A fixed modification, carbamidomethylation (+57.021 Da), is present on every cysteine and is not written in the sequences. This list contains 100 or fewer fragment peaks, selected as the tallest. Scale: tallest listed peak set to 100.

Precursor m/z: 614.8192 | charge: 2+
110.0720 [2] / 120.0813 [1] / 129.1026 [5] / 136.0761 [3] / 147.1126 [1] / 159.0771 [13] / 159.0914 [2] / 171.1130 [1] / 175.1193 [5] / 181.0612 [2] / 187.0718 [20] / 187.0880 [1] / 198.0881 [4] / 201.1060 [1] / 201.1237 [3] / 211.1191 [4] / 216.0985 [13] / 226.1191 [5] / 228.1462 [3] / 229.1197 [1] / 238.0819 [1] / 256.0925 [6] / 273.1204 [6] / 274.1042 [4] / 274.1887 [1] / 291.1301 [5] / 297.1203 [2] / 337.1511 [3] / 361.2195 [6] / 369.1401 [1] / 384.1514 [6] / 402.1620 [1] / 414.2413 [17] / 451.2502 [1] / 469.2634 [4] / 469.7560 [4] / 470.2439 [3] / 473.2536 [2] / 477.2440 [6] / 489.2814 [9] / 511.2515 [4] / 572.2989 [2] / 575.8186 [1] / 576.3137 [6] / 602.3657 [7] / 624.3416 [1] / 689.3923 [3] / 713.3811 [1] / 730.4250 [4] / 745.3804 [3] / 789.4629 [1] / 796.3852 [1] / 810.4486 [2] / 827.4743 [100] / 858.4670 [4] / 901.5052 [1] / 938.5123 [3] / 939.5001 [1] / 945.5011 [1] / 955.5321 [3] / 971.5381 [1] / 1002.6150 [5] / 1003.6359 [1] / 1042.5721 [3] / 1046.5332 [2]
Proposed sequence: DASQPQLQSVR
Confidence: almost certain
Elemental formula: C50H85N17O19
Explained intensity: 70%
Backbone bonds with an ion: 9 of 10
Protein: Beta-crystallin B3 (CRYBB3, P26998)
Protein positions: 185-195
Taxon: Homo sapiens
Precursor neutral mass: 1227.624 Da
Residues the ladder does not order: D1-A2
Fragment matches: 175.1193 -> y1, 274.1887 -> y2, 361.2195 -> y3, 489.2814 -> y4, 602.3657 -> y5, 730.4250 -> y6, 827.4743 -> y7, 414.2413 -> y7++, 955.5321 -> y8, 1042.5721 -> y9, 187.0718 -> b2, 274.1042 -> b3, 402.1620 -> b4, 810.4486 -> y7-NH3, 938.5123 -> y8-NH3, 469.2634 -> y8-H2O++, 469.7560 -> y8-NH3++, 256.0925 -> b3-H2O, 384.1514 -> b4-H2O, 159.0771 -> a2, 198.0881 -> internal-SQ-H2O, 216.0985 -> internal-SQ, 226.1191 -> internal-QP

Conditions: The specimen is from Homo sapiens. How were the ions fragmented? By HCD.